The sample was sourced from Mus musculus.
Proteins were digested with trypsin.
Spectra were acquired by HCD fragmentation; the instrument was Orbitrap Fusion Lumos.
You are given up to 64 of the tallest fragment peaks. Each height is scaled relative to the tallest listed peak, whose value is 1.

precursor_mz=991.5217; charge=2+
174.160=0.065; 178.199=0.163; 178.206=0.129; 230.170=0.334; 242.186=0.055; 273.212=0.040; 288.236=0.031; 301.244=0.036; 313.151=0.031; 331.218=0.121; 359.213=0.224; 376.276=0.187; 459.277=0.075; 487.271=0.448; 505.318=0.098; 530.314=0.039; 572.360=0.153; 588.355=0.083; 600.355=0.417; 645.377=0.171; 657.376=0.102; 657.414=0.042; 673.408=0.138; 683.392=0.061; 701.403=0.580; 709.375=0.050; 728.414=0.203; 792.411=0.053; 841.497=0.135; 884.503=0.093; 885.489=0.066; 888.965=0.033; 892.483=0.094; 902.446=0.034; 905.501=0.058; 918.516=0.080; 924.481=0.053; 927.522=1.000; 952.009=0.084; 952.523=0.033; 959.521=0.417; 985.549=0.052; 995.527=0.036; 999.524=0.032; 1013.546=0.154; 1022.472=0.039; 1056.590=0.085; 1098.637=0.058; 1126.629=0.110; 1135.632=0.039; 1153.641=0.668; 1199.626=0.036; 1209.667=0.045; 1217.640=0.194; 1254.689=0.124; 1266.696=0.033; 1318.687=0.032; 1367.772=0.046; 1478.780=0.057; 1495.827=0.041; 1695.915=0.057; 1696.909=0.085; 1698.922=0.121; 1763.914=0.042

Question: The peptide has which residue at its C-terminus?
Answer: It is lysine (K).

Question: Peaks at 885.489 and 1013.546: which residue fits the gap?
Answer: The observed gap, 128.057, agrees with the residue mass of glutamine (Q), 128.059.

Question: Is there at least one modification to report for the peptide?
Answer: Yes. Mods: a TMT 6/10/11-plex tag on the N-terminus, oxidation on M9, oxidation on M11 and a TMT 6/10/11-plex tag on K13.

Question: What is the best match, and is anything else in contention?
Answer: [TMT6plex]-EQLTPSQLM[Oxidation]GM[Oxidation]EK[TMT6plex]
How sure: very strong, 99%

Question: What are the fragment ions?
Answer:
y1 376.28
y2 505.32
y4 709.38
b1 359.21
b2 487.27
b3 600.36
b4 701.40
b6 885.49
b7 1013.55
b8 1126.63
y3-CH4SO 588.36
y4-CH4SO 645.38
y5-CH4SO 792.41
y6-CH4SO 905.50
y9-CH4SO 1217.64
y10-CH4SO 1318.69
b4-H2O 683.39
b7-H2O 995.53
b9-CH4SO 1209.67
b10-CH4SO 1266.70
a1 331.22
a2 459.28
a3 572.36
a4 673.41
a7 985.55
a8 1098.64
prec-CH4SO++ 959.52
int(PSQ) 313.15
cleaved tag 230.17

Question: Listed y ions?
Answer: y1, y2 and y4.

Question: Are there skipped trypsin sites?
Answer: None present.

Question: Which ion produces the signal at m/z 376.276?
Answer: The identity of the m/z 376.276 peak is y1: the last residue (K), charge 1+.

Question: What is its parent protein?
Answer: Transcription factor A, mitochondrial (Tfam, P40630), residues 118 to 130.